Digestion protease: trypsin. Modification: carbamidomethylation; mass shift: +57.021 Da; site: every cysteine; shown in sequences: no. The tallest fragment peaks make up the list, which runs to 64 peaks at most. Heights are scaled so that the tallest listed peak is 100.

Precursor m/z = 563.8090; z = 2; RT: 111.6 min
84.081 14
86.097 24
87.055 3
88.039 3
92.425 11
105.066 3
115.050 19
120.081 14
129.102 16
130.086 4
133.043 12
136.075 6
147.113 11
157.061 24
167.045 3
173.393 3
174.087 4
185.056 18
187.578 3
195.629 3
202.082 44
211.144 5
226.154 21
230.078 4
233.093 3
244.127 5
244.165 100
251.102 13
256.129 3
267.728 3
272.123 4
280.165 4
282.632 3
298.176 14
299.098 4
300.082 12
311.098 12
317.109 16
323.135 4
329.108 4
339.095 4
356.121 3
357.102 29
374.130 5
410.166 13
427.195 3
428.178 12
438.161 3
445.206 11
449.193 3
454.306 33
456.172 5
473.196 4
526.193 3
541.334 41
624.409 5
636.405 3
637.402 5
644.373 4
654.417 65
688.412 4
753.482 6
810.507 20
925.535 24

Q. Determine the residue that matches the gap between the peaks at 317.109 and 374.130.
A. The observed gap, 57.021, agrees with the residue mass of glycine (G), 57.021.

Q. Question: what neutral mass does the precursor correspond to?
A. First m/z − 1.00728, then × 2: 1125.603 Da.

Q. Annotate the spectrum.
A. y1 (147.113), y2 (244.165), y4 (454.306), y5 (541.334), y6 (654.417), y7 (753.482), y8 (810.507), y9 (925.535), b2 (202.082), b3 (317.109), b4 (374.130), b5 (473.196), y1-H2O (129.102), y1-NH3 (130.086), y2-H2O (226.154), y6-H2O (636.405), b2-NH3 (185.056), b3-H2O (299.098), b3-NH3 (300.082), b4-H2O (356.121), b4-NH3 (357.102), b5-NH3 (456.172), a2 (174.087), a5 (445.206), PL internal (211.144), ND internal (230.078), DGV internal (272.123), LSP-H2O internal (280.165), LSP internal (298.176), K-NH3 immonium (84.081), L/I immonium (86.097), N immonium (87.055), D immonium (88.039)

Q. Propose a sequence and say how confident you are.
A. SNDGVLSPLPK (0.99)